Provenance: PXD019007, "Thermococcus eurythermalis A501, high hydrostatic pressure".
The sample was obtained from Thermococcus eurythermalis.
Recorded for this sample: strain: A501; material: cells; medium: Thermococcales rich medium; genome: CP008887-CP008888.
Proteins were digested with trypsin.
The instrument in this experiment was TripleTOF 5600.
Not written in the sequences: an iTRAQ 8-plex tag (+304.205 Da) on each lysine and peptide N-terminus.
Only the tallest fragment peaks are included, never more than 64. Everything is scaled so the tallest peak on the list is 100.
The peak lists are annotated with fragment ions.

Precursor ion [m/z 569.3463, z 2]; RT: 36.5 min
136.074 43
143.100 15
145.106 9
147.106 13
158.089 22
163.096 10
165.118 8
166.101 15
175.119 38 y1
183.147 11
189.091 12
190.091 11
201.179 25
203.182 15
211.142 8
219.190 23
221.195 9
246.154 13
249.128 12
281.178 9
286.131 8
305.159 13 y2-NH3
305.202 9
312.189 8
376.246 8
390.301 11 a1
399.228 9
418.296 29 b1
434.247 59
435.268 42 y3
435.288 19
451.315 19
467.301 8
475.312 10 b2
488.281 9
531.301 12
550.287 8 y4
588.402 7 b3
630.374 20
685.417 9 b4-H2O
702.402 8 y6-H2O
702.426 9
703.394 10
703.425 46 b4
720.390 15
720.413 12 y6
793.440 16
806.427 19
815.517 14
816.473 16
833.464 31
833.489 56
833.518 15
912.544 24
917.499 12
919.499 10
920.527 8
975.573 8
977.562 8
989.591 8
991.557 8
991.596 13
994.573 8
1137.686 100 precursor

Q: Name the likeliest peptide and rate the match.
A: LGLDIFR
Probability correct: 98%

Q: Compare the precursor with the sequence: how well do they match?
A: The theoretical m/z is 569.3503, which gives an error of -7.0 ppm.